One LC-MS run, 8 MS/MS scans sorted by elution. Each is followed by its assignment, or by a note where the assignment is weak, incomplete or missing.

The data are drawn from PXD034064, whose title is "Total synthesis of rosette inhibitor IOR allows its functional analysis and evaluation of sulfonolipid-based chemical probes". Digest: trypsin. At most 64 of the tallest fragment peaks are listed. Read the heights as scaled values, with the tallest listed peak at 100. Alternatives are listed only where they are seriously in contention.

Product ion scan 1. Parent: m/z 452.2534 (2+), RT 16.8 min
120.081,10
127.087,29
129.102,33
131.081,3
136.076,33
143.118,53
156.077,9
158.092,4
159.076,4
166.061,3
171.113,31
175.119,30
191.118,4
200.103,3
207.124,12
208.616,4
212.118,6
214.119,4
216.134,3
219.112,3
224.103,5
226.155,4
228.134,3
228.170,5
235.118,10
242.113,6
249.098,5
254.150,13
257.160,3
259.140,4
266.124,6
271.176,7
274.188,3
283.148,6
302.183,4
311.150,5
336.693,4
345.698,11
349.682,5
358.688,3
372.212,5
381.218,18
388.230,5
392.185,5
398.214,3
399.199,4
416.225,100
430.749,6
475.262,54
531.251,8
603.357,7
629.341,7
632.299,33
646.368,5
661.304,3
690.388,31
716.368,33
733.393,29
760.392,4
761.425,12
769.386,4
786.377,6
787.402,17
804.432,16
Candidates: none found

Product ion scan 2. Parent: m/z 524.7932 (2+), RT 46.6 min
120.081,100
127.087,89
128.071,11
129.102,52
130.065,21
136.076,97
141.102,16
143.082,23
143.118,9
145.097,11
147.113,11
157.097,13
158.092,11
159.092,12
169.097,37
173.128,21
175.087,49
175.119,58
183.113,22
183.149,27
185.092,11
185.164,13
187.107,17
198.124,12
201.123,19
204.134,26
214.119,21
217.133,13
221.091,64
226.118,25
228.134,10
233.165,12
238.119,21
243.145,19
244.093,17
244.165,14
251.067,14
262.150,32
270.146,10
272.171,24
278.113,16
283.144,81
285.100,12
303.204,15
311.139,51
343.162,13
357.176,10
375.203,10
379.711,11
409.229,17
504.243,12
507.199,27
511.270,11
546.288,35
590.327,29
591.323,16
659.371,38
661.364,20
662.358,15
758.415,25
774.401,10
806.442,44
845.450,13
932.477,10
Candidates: {"AK(+43.01)FLNEVGK": "high"}
Stretches of unproven order: A1-K2, N5-E6
Interpreted peaks: 147.113 [y1+], 204.134 [y2+], 303.204 [y3+], 546.288 [y5+], 659.371 [y6+], 806.442 [y7+], 243.145 [b2+], 845.450 [b7+], 129.102 [y1-H2O+], 187.107 [y2-NH3+], 226.118 [b2-NH3+], 343.162 [int. NEV], 357.176 [int. LNE], 375.203 [int. FLN], 504.243 [int. FLNE], 120.081 [immonium F]

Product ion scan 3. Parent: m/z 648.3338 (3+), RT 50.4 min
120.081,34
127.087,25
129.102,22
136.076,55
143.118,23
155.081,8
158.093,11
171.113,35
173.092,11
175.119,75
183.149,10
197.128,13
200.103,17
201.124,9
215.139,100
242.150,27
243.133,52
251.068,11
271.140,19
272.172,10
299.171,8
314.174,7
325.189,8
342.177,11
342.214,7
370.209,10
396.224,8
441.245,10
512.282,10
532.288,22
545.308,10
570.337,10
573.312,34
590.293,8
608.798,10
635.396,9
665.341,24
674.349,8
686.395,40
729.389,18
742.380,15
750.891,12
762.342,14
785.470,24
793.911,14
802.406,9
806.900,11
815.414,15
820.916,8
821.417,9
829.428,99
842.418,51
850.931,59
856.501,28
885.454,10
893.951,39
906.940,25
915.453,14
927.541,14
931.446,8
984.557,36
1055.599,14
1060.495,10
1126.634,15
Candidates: {"LEAEK(+43.01)LREEQEQLER": "high"}
Stretches of unproven order: Q12-E14
Interpreted peaks: 175.119 [y1+], 545.308 [y4+], 674.349 [y5+], 802.406 [y6+], 931.446 [y7+], 1060.495 [y8+], 608.798 [y9++], 665.341 [y10++], 750.891 [y11++], 815.414 [y12++], 850.931 [y13++], 915.453 [y14++], 243.133 [b2+], 314.174 [b3+], 158.093 [y1-NH3+], 742.380 [y11-NH3++], 806.900 [y12-NH3++], 842.418 [y13-NH3++], 906.940 [y14-NH3++], 215.139 [a2+], 570.337 [int. EK(+43.01)LR]

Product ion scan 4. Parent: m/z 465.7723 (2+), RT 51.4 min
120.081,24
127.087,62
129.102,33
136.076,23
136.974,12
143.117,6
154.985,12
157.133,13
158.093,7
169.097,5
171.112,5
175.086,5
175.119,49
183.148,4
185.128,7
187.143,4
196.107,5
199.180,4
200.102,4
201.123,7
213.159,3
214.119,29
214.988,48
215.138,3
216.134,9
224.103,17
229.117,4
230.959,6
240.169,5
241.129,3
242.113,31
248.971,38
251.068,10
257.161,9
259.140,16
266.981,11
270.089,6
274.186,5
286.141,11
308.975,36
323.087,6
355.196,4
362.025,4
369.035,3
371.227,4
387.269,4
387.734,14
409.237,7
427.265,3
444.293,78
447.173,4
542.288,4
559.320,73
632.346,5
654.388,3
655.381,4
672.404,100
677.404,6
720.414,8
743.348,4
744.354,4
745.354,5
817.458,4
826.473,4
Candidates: {"SK(+43.01)LDGLVR": "high"}
Stretches of unproven order: S1-K2
Interpreted peaks: 175.119 [y1+], 274.186 [y2+], 387.269 [y3+], 444.293 [y4+], 559.320 [y5+], 672.404 [y6+], 259.140 [b2+], 158.093 [y1-NH3+], 257.161 [y2-NH3+], 427.265 [y4-NH3+], 542.288 [y5-NH3+], 654.388 [y6-H2O+], 655.381 [y6-NH3+], 826.473 [y7-NH3+], 241.129 [b2-H2O+], 242.113 [b2-NH3+], 355.196 [b3-NH3+], 143.117 [int. GL-CO], 171.112 [int. GL], 201.123 [int. LD-CO], 213.159 [int. LV], 229.117 [int. LD], 286.141 [int. LDG]

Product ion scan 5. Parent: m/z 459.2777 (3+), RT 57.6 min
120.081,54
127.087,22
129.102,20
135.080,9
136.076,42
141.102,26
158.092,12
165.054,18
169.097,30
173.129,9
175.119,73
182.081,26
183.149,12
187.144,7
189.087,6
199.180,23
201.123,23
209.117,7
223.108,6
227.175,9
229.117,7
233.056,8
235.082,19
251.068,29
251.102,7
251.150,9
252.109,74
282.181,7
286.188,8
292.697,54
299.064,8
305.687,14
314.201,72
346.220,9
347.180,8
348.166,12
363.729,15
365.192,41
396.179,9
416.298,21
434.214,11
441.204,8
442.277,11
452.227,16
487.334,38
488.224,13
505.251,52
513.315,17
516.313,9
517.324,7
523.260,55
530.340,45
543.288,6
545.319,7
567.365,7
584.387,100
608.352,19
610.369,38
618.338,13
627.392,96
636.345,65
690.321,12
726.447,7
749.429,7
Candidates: {"NHLSALLPAIK(+43.01)R": "high"}
Stretches of unproven order: N1-H2, A9-I10
Interpreted peaks: 175.119 [y1+], 346.220 [y2+], 530.340 [y4+], 627.392 [y5+], 314.201 [y5++], 252.109 [b2+], 365.192 [b3+], 452.227 [b4+], 523.260 [b5+], 636.345 [b6+], 749.429 [b7+], 158.092 [y1-NH3+], 442.277 [y3-NH3+], 513.315 [y4-NH3+], 610.369 [y5-NH3+], 305.687 [y5-NH3++], 235.082 [b2-NH3+], 347.180 [b3-H2O+], 348.166 [b3-NH3+], 434.214 [b4-H2O+], 505.251 [b5-H2O+], 618.338 [b6-H2O+], 608.352 [a6+], 141.102 [int. PA-CO], 169.097 [int. PA], 173.129 [int. LS-CO], 199.180 [int. LL-CO], 201.123 [int. LS], 227.175 [int. LL], 251.150 [int. HL], 282.181 [int. LPA]

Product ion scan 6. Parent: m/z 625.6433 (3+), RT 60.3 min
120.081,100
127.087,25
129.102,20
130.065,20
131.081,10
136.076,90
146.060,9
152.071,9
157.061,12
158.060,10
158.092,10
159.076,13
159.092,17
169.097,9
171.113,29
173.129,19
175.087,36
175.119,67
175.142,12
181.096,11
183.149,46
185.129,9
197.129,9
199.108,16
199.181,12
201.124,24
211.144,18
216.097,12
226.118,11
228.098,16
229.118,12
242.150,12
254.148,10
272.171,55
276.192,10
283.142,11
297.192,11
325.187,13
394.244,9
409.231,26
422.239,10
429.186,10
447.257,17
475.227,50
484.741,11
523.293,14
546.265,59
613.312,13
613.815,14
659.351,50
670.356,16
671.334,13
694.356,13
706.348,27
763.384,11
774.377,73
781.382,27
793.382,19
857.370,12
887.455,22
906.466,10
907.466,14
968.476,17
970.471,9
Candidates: {"K(+43.01)M(+15.99)HGQFSLIDLAGNER": "very low"}
Interpreted peaks: 175.119 [y1+], 475.227 [y4+], 546.265 [y5+], 659.351 [y6+], 774.377 [y7+], 887.455 [y8+], 158.092 [y1-NH3+], 857.370 [b7-H2O+], 429.186 [b7-H2O++], 242.150 [int. LAG], 120.081 [immonium F]

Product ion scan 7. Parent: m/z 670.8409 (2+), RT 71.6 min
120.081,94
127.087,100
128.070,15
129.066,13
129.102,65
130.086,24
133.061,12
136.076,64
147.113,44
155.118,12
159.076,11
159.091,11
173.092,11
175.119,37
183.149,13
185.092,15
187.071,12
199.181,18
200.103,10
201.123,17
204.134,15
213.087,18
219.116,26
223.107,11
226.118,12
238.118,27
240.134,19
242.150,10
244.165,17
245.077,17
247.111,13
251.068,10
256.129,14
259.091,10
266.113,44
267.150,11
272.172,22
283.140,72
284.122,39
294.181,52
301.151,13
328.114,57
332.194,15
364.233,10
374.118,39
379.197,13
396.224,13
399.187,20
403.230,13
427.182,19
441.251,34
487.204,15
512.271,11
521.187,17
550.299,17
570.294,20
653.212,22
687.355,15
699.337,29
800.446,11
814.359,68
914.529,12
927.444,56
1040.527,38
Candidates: {"EK(+43.01)LLDEEFFK": "high"}
Stretches of unproven order: E1-K2
Interpreted peaks: 147.113 [y1+], 294.181 [y2+], 441.251 [y3+], 570.294 [y4+], 699.337 [y5+], 814.359 [y6+], 927.444 [y7+], 1040.527 [y8+], 301.151 [b2+], 129.102 [y1-H2O+], 130.086 [y1-NH3+], 283.140 [b2-H2O+], 284.122 [b2-NH3+], 396.224 [b3-H2O+], 374.118 [int. DEE], 487.204 [int. LDEE], 521.187 [int. DEEF], 120.081 [immonium F]

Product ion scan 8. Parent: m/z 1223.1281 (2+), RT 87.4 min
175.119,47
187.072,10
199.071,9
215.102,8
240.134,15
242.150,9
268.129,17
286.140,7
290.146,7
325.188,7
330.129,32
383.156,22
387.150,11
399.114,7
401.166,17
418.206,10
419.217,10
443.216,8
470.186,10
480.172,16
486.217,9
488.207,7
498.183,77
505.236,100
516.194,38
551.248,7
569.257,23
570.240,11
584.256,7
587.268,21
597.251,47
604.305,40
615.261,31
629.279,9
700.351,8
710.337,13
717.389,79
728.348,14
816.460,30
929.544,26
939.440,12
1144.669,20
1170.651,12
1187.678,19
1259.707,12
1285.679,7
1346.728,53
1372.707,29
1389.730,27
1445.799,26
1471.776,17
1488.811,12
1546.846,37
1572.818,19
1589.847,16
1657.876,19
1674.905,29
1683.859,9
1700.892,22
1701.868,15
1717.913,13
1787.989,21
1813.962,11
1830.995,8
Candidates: {"EGVDDVIQTVSDSK(+43.01)LVLVSQDR": "high"}
Stretches of unproven order: E1-G2, S11-D12, S13-K14
Interpreted peaks: 175.119 [y1+], 290.146 [y2+], 418.206 [y3+], 505.236 [y4+], 604.305 [y5+], 717.389 [y6+], 816.460 [y7+], 929.544 [y8+], 1187.678 [y10+], 1389.730 [y12+], 1488.811 [y13+], 1589.847 [y14+], 1717.913 [y15+], 1830.995 [y16+], 187.072 [b2+], 286.140 [b3+], 401.166 [b4+], 516.194 [b5+], 615.261 [b6+], 728.348 [b7+], 488.207 [y4-NH3+], 1170.651 [y10-NH3+], 1285.679 [y11-NH3+], 1372.707 [y12-NH3+], 1471.776 [y13-NH3+], 1572.818 [y14-NH3+], 1700.892 [y15-NH3+], 1813.962 [y16-NH3+], 268.129 [b3-H2O+], 383.156 [b4-H2O+], 498.183 [b5-H2O+], 597.251 [b6-H2O+], 710.337 [b7-H2O+], 939.440 [b9-H2O+], 587.268 [a6+], 700.351 [a7+], 215.102 [int. VD], 242.150 [int. IQ], 330.129 [int. VDD], 387.150 [int. GVDD], 443.216 [int. DDVI]